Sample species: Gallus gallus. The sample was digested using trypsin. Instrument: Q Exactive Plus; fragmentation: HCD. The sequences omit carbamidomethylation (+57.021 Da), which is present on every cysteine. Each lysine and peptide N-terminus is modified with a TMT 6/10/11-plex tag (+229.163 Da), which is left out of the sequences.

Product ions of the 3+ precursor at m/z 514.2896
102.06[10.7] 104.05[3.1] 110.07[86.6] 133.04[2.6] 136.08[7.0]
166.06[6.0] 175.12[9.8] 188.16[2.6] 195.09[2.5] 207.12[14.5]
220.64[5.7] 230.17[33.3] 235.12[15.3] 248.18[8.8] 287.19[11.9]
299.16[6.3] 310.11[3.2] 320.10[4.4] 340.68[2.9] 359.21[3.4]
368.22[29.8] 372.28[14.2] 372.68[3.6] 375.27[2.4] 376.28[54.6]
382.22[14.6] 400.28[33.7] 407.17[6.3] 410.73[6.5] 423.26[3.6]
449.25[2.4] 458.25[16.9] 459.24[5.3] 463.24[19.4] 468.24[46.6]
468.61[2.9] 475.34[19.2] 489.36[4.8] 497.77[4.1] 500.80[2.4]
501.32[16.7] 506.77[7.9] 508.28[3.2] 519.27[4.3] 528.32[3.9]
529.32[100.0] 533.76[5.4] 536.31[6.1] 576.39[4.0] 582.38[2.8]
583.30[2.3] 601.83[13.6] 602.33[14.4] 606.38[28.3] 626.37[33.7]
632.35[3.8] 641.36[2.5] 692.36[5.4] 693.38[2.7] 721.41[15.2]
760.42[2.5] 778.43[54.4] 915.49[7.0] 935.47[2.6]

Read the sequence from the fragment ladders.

Precursor: m/z 514.2896; charge: 3+; neutral mass: 1539.847 Da.

Start at 19.018 (water plus a proton) and follow the y series from the C-terminus:
y1 376.28: +357.26 = K(+229.16)
y2 475.34: +99.06 = V
y3 606.38: +131.04 = M
y4 721.41: +115.03 = tentatively D
y5 778.43: +57.02 = G
y6 915.49: +137.06 = H
End of the y ladder to MH+: 625.36 = a stretch that the mass alone does not identify

b ladder, read from the N-terminal end, beginning with a proton (1.007):
b1 287.19: +286.18 = G with the terminal +229.16
b2 400.28: +113.09 = L/I
b3 529.32: +129.04 = E
b4 626.37: +97.05 = P
b(n) 935.47: +309.10 = a stretch that the mass alone does not identify
Last b ion to whole peptide (MH+, less water): 587.37 = a stretch that the mass alone does not identify

Reading, N- to C-terminus: GLEPHG[115.03 Da]MVK (unresolved stretches are given as masses). Read L as L or I.

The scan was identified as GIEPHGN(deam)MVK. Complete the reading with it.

115.03: N(deam), 115.027 by calculation
Peptide mass: 1539.848 Da (calculated).

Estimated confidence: high
Fragment ions:
m/z 376.28: y1
m/z 475.34: y2
m/z 606.38: y3
m/z 721.41: y4
m/z 778.43: y5
m/z 915.49: y6
m/z 458.25: y6²⁺
m/z 506.77: y7²⁺
m/z 287.19: b1
m/z 400.28: b2
m/z 529.32: b3
m/z 626.37: b4
m/z 382.22: b5²⁺
m/z 410.73: b6²⁺
m/z 935.47: b7
m/z 468.24: b7²⁺
m/z 533.76: b8²⁺
m/z 583.30: b9²⁺
m/z 459.24: b7-H2O²⁺
m/z 372.28: a2
m/z 501.32: a3
m/z 508.28: prec-H2O³⁺
m/z 195.09: internal HG
m/z 207.12: internal PH-CO
m/z 235.12: internal PH
m/z 310.11: internal HGN(deam)
m/z 407.17: internal PHGN(deam)
m/z 102.06: immonium E
m/z 104.05: immonium M
m/z 110.07: immonium H
m/z 230.17: tag ion